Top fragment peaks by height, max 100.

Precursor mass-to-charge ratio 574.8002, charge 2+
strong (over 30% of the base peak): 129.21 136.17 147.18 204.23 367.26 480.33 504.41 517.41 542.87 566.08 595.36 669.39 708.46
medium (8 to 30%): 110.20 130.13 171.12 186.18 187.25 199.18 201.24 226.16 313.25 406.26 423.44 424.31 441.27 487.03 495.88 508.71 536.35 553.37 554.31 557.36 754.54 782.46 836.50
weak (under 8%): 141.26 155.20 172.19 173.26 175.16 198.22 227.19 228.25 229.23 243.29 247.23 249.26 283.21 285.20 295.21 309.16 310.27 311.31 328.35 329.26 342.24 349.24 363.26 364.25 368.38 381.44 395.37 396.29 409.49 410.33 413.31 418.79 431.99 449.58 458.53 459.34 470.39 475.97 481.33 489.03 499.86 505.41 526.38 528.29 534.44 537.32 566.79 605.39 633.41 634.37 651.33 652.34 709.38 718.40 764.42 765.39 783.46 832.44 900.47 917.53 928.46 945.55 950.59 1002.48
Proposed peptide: [Delta:H(2)C(2)]-DGNKLDLYGK
Probability: 0.75
Measured neutral mass: 1147.586 Da
Ions assigned:
147.18 → y1
204.23 → y2
367.26 → y3
480.33 → y4
595.36 → y5
708.46 → y6
836.50 → y7
950.59 → y8
504.41 → y9++
199.18 → b2
313.25 → b3
441.27 → b4
554.31 → b5
669.39 → b6
782.46 → b7
945.55 → b8
1002.48 → b9
129.21 → y1-H2O
186.18 → y2-H2O
349.24 → y3-H2O
295.21 → b3-H2O
424.31 → b4-NH3
536.35 → b5-H2O
651.33 → b6-H2O
652.34 → b6-NH3
764.42 → b7-H2O
765.39 → b7-NH3
928.46 → b8-NH3
171.12 → a2
285.20 → a3
413.31 → a4
526.38 → a5
917.53 → a8
566.08 → precursor-H2O++
136.17 → imm. Y
368.38 → y3 M+1
481.33 → y4 M+1
709.38 → y6 M+1
783.46 → b7 M+1

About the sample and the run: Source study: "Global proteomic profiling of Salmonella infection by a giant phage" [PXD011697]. Material from Salmonella phage SPN3US was analysed. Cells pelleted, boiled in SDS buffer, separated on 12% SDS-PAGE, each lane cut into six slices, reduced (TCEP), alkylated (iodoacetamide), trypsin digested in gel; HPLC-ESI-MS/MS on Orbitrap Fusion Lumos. Conditions of this sample: material: cells; medium: M9CA medium with glucose. The protein sample was treated with trypsin for digestion. The spectra were recorded on Orbitrap Fusion Lumos. The fragment scans are low resolution (about ±0.5 m/z).